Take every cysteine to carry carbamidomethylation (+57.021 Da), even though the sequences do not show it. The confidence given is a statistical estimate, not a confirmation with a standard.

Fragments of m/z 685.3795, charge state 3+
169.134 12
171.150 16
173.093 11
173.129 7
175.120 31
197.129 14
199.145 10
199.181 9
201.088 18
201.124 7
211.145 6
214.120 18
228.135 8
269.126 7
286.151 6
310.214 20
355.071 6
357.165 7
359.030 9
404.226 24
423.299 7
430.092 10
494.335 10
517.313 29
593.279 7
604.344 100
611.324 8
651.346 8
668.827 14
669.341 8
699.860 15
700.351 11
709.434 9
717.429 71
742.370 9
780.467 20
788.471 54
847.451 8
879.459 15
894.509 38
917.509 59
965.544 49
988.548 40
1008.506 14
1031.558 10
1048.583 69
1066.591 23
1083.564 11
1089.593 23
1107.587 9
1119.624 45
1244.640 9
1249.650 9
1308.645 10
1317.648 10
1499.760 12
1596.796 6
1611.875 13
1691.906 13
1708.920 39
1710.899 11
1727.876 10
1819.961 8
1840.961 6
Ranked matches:
1. IPVIAGTGANATAEAISLTQR	99%
Molecular formula: C88H152N26O30
Theoretical neutral mass: 2053.1168 Da
Precursor error: -0.0 ppm
Intensity explained: 67%
Bond coverage: 16 of 20
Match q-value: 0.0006
Precursor neutral mass: 2053.117 Da
Order not shown by the fragments: I1-P2, G6-G8, T19-Q20
Annotation:
y5: 604.344
y6: 717.429
b12-H2O: 1048.583
y8: 917.509
y7: 788.471
b11: 965.544
b13-H2O: 1119.624
y9: 988.548
b10: 894.509
y1: 175.120
y4: 517.313
y3: 404.226
b12: 1066.591
y10: 1089.593
b3: 310.214
b9: 780.467
int. AE: 201.088
int. PV: 197.129
int. PV-CO: 169.134
int. AT: 173.093
b5: 494.335
b14-NH3: 1249.650
b8: 709.434
int. IS: 201.124
b4: 423.299
int. IS-CO: 173.129
b2: 211.145
y2-NH3: 286.151

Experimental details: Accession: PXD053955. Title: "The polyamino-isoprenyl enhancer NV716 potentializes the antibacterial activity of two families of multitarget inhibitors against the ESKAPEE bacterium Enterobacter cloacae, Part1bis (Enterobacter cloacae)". Sampled organism(s): Enterobacter cloacae. Sample conditions: strain: ATCC 23355; material: cell lysate; extract: streptavidin enrichment of click-labelled proteins. For digestion, trypsin was used. Which instrument? Q Exactive Plus. The peak lists were processed by MaxQuant, which moves fragments of known charge to their 1+ m/z.